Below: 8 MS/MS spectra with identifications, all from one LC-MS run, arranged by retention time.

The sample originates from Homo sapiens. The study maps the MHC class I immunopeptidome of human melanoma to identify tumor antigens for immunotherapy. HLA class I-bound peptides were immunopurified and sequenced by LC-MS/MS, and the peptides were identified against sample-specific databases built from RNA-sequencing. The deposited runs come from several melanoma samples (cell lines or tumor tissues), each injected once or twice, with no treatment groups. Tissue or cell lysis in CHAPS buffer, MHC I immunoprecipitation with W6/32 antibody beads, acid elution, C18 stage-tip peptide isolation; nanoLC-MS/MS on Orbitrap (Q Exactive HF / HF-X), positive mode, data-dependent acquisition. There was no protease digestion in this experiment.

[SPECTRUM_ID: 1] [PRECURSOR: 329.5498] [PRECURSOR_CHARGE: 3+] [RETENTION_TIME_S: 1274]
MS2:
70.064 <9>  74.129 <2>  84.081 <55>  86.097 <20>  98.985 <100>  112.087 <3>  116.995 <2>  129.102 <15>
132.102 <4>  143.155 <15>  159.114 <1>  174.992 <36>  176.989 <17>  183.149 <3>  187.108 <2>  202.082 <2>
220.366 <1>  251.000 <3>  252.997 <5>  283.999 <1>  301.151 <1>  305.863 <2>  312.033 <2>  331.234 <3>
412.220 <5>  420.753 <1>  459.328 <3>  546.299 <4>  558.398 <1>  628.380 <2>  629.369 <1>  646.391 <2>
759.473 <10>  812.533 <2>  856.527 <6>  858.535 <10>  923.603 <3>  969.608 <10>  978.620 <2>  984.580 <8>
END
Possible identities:
1. KVSNVKKAL (90%)
Ions assigned: y1 +L (132.102); y3 +KA (331.234); y4 +K (459.328); y5 +V (558.398); y7 +SN (759.473); y8 +V (858.535); b4-NH3 (412.220); imm(K-NH3) (84.081); imm(L/I) (86.097)

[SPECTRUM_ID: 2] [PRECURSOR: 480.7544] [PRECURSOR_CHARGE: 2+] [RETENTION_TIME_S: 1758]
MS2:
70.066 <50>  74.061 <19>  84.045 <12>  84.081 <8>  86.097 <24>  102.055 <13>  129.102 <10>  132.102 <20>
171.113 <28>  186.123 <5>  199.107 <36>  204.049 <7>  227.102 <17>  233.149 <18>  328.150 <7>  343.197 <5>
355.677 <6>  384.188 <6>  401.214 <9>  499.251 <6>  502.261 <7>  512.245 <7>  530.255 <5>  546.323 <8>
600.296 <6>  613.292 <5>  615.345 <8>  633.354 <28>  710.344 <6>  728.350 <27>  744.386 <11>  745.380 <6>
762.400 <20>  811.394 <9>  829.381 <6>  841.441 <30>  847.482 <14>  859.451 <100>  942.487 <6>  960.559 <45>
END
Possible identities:
1. TPESGKQTL (99%)
Ions assigned: y1 +L (132.102); y2 +T (233.149); y5 +GKQ (546.323); y6 +S (633.354); y7 +E (762.400); y8 +P (859.451); b2 +TP (199.107); b3 +E (328.150); b6 +SGK (600.296); b7 +Q (728.350); y3-H2O (343.197); y6-H2O (615.345); y7-H2O (744.386); y7-NH3 (745.380); y8-H2O (841.441); b7-H2O (710.344); b7-H2O++ (355.677); b8-H2O (811.394); a1 (74.061); a2 (171.113); internal-GK (186.123); internal-PE (227.102); internal-SGKQ (401.214); internal-PESGK (499.251); imm(P) (70.066); imm(E-H2O) (84.045); imm(K-NH3) (84.081); imm(L/I) (86.097); imm(E) (102.055)

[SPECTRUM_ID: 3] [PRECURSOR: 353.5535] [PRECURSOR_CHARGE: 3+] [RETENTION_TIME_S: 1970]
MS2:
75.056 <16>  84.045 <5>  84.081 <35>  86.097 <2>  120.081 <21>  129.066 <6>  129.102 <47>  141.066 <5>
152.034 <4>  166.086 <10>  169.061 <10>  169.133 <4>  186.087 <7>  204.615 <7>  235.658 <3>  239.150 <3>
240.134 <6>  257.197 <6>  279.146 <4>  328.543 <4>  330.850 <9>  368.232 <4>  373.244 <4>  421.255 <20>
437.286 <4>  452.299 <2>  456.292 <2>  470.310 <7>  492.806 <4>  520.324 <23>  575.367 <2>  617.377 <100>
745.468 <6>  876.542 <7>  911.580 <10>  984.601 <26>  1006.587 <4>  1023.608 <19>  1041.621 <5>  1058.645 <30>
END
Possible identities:
1. GQKKPVRVF (99%)
Ions assigned: y1 +F (166.086); y3 +RV (421.255); y4 +V (520.324); y5 +P (617.377); y6 +K (745.468); y6++ (373.244); y7++ +K (437.286); b2 +GQ (186.087); y8-NH3 (984.601); y8-NH3++ (492.806); b2-NH3 (169.061); b8-NH3 (876.542); precursor (1058.645); internal-KK (257.197); internal-PVRV (452.299); imm(Q-NH3) (84.045); imm(K-NH3) (84.081); imm(F) (120.081)

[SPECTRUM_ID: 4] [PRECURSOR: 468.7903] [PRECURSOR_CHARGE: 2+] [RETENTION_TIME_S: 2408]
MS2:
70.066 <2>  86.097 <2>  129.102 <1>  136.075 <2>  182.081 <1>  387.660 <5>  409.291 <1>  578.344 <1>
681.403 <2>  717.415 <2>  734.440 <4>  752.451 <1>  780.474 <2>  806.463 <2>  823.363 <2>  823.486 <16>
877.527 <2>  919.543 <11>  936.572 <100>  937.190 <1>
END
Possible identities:
1. RVGPPARAL (90%)
Ions assigned: y7 (681.403); y8 +V (780.474); b6 (578.344); b7 +R (734.440); b7-NH3 (717.415); precursor (936.572); imm(P) (70.066); imm(L/I) (86.097)

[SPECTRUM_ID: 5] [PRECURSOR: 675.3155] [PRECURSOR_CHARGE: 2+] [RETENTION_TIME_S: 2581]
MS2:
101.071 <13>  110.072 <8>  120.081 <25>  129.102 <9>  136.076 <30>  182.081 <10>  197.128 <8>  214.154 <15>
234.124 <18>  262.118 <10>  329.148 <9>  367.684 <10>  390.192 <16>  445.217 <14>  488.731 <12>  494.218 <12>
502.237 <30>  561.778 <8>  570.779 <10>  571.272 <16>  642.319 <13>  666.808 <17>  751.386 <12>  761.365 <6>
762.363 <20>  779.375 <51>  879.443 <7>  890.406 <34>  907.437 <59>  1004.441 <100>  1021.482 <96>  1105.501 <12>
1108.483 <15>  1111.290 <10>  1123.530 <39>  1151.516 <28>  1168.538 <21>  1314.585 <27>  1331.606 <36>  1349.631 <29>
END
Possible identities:
1. QIDREHQNFY (99%)
Ions assigned: y1 +Y (182.081); y2 +F (329.148); y8 (1108.483); b5 (642.319); b6 +H (779.375); b6++ (390.192); b7 +Q (907.437); b8 +N (1021.482); b9 +F (1168.538); b6-H2O (761.365); b6-NH3 (762.363); b7-NH3 (890.406); b7-H2O++ (445.217); b8-NH3 (1004.441); b8-H2O++ (502.237); b9-NH3 (1151.516); a1 (101.071); a2 (214.154); a6 (751.386); a7 (879.443); precursor-NH3++ (666.808); internal-NF-CO (234.124); internal-NF (262.118); imm(H) (110.072); imm(F) (120.081); imm(Y) (136.076)

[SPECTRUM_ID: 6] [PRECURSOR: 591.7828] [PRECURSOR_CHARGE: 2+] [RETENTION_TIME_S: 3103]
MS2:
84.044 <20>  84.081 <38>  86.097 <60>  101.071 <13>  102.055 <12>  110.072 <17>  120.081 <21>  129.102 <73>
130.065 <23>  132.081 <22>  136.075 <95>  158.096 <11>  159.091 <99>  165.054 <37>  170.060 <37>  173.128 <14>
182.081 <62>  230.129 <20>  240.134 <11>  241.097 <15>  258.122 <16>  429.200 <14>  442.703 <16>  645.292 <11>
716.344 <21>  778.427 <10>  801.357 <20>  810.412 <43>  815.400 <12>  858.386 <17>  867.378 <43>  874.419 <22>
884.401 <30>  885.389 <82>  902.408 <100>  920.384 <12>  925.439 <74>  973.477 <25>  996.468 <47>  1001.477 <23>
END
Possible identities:
1. WADSRANTVY (99%)
Ions assigned: y1 +Y (182.081); y7 (810.412); y8 +D (925.439); y9 +A (996.468); b2 +WA (258.122); b7 (801.357); b8 +T (902.408); b9 +V (1001.477); b8-H2O (884.401); b8-NH3 (885.389); b8-H2O++ (442.703); a2 (230.129); a8 (874.419); a9 (973.477); imm(Y) (136.075); imm(W) (159.091)

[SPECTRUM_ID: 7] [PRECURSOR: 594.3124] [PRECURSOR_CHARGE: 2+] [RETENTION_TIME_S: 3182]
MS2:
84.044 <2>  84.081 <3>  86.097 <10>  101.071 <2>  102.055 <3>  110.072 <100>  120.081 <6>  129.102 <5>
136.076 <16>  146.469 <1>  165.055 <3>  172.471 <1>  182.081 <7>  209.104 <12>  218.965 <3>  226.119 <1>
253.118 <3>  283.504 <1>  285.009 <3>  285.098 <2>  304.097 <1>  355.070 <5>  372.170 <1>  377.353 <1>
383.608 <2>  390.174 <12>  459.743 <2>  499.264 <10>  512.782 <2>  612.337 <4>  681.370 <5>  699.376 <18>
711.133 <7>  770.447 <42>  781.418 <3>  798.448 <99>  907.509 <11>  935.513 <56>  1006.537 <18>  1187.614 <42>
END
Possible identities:
1. RQVDLSVHAY (99%)
Ions assigned: y1 +Y (182.081); y2 +A (253.118); y3 +H (390.174); b4 (499.264); b5 +L (612.337); b6 +S (699.376); b7 +V (798.448); b8 +H (935.513); b9 +A (1006.537); b6-H2O (681.370); b7-NH3 (781.418); b8-NH3++ (459.743); a7 (770.447); a8 (907.509); precursor (1187.614); internal-HA (209.104); imm(Q-NH3) (84.044); imm(L/I) (86.097); imm(Q) (101.071); imm(H) (110.072); imm(Y) (136.076)

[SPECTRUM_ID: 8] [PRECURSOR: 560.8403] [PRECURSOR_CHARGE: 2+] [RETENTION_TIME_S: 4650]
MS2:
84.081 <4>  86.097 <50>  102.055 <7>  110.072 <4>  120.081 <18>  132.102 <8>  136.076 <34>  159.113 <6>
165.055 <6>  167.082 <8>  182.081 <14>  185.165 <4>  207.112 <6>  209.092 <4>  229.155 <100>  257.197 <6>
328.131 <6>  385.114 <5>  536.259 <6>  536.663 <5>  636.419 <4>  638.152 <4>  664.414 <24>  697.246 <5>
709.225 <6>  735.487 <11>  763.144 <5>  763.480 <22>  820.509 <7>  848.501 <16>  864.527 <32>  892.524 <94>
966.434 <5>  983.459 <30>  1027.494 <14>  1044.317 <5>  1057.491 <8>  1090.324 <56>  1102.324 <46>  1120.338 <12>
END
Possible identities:
1. TPRPVIVEPL (90%)
Ions assigned: y1 +L (132.102); y2 +P (229.155); b6 (664.414); b7 +V (763.480); b8 +E (892.524); a6 (636.419); a7 (735.487); a8 (864.527); imm(L/I) (86.097); imm(E) (102.055)